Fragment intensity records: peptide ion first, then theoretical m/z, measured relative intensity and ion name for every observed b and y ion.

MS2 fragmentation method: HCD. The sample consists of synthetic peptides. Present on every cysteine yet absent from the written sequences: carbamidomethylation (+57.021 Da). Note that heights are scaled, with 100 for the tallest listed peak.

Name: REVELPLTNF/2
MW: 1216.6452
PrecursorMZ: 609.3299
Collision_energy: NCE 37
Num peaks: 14
166.086 13 y1
280.129 8 y2
286.151 2 b2
314.177 2 b5²⁺
362.703 3 b6²⁺
381.177 3 y3
385.219 2 b3
514.262 50 b4
591.314 3 y5
627.346 100 b5
724.399 4 b6
837.483 28 b7
938.531 8 b8
1052.573 7 b9

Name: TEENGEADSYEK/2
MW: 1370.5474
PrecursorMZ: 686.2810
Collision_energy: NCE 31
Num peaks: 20
147.113 11 y1
231.098 100 b2
276.155 11 y2
360.140 17 b3
439.219 13 y3
474.183 4 b4
506.715 1 y9²⁺
526.251 38 y4
531.205 4 b5
571.236 1 y10²⁺
635.757 1 y11²⁺
641.278 28 y5
660.247 2 b6
712.315 57 y6
841.357 17 y7
898.379 56 y8
933.343 1 b9
1012.422 50 y9
1141.464 65 y10
1270.507 3 y11

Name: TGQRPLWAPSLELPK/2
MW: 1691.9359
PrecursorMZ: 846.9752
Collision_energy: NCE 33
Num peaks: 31
147.113 13 y1
159.076 1 b2
244.166 100 y2
287.135 1 b3
357.250 14 y3
420.230 1 b7²⁺
443.236 10 b4
455.748 5 b8²⁺
486.292 3 y4
504.275 3 b9²⁺
547.791 7 b10²⁺
599.376 1 y5
604.333 4 b11²⁺
653.373 3 b6
668.854 10 b12²⁺
686.408 1 y6
703.911 1 y12²⁺
725.396 2 b13²⁺
767.941 1 y13²⁺
783.461 5 y7
796.451 1 y14²⁺
839.452 13 b7
854.498 3 y8
910.489 29 b8
1007.542 1 b9
1040.578 1 y9
1094.574 5 b10
1207.658 5 b11
1250.714 3 y11
1336.701 47 b12
1449.785 35 b13

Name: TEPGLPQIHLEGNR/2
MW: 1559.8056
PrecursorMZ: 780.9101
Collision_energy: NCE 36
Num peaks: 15
175.119 13 y1
231.098 13 b2
346.183 17 y3
385.172 4 b4
475.226 12 y4
532.286 49 y9²⁺
588.310 15 y5
588.828 6 y10²⁺
665.865 11 y12²⁺
725.369 34 y6
838.453 26 y7
966.512 5 y8
1063.564 100 y9
1233.670 6 y11
1330.723 20 y12

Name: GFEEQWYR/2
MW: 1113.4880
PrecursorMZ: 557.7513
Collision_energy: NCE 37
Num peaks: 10
175.119 70 y1
205.097 63 b2
326.664 1 y4²⁺
334.140 9 b3
338.182 58 y2
463.182 2 b4
524.262 64 y3
652.320 70 y4
781.363 86 y5
910.405 100 y6

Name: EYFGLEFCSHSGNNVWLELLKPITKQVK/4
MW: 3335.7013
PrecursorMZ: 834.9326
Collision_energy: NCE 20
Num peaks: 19
293.113 33 b2
440.182 6 b3
497.203 2 b4
610.287 3 b5
705.458 2 y12²⁺
735.423 2 y19³⁺
739.330 2 b6
764.434 4 y20³⁺
798.498 7 y13²⁺
813.519 2 y7
817.777 18 y21³⁺
848.032 1 y14²⁺
866.800 51 y22³⁺
909.814 100 y23³⁺
947.509 22 y24³⁺
966.516 87 y25³⁺
990.586 2 y17²⁺
1015.539 69 y26³⁺
1034.102 2 y18²⁺

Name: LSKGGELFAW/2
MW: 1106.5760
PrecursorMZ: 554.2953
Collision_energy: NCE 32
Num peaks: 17
201.123 3 b2
205.097 100 y1
276.134 54 y2
329.218 1 b3
343.198 1 b7²⁺
386.240 1 b4
416.732 1 b8²⁺
423.203 2 y3
443.261 1 b5
452.250 1 b9²⁺
536.287 1 y4
572.304 16 b6
685.388 30 b7
832.456 25 b8
903.493 26 b9
907.467 5 y8
994.499 7 y9

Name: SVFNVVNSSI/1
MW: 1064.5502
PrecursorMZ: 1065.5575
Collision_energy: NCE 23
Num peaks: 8
519.277 43 y5
547.287 100 b5
618.346 31 y6
646.356 92 b6
760.399 39 b7
847.431 91 b8
879.457 30 y8
934.463 50 b9

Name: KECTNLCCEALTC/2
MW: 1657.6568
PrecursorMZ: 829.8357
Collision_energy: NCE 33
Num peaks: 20
179.048 97 y1
258.145 3 b2
280.096 100 y2
373.679 6 b6²⁺
393.180 6 y3
418.175 5 b3
453.694 2 b7²⁺
464.217 1 y4
519.223 4 b4
533.709 2 b8²⁺
598.231 5 b9²⁺
633.266 11 b5
633.749 1 b10²⁺
740.815 2 b12²⁺
746.350 17 b6
906.381 14 b7
1066.411 5 b8
1195.454 9 b9
1266.491 20 b10
1379.575 6 b11

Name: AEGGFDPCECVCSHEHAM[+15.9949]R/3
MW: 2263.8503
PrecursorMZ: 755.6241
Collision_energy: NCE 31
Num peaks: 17
175.119 11 y1
201.087 25 b2
258.108 5 b3
315.130 5 b4
393.191 7 y3
522.211 4 y8²⁺
530.250 9 y4
577.225 4 b6
651.760 7 y10²⁺
716.282 7 y11²⁺
844.823 100 y13²⁺
902.337 13 y14²⁺
1004.382 4 y16²⁺
1032.893 15 y17²⁺
1043.415 6 y8
1302.514 5 y10
1431.556 3 y11

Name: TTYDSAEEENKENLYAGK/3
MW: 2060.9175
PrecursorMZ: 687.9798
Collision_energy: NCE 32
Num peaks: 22
147.113 16 y1
203.103 57 b2
204.134 47 y2
275.171 50 y3
438.235 33 y4
518.775 3 y9²⁺
551.319 6 y5
568.225 2 b5
583.296 4 y10²⁺
647.817 9 y11²⁺
665.362 14 y6
712.339 23 y12²⁺
747.857 19 y13²⁺
791.373 65 y14²⁺
794.404 17 y7
848.887 61 y15²⁺
930.418 100 y16²⁺
980.942 10 y17²⁺
1036.542 15 y9
1165.585 16 y10
1294.627 12 y11
1423.670 11 y12